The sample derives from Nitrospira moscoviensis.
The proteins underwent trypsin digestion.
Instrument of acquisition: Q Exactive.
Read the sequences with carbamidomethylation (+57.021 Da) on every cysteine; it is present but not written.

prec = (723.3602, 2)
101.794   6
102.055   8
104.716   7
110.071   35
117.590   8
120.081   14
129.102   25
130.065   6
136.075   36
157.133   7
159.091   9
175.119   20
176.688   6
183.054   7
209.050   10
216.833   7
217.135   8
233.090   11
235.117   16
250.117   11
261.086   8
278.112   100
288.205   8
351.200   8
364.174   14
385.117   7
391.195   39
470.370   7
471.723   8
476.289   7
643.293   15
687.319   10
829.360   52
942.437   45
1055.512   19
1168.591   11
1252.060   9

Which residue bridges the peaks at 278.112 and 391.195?
A difference of 113.083 is observed; it matches leucine or isoleucine (L/I), residue mass 113.084.

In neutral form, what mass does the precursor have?
Mass (neutral) 1444.706 Da, computed as (m/z − 1.00728) × 2.

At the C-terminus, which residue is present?
Arginine, written R.

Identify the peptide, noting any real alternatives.
YNLLIGEHMAER, firm, 99%

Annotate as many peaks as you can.
y(1): 175.119
y(5): 643.293
y(7): 829.360
y(8): 942.437
y(8)²⁺: 471.723
y(9): 1055.512
y(10): 1168.591
b(2): 278.112
b(3): 391.195
b(2)-NH3: 261.086
a(2): 250.117
immonium E: 102.055
immonium H: 110.071
immonium Y: 136.075

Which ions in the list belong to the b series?
b2 and b3.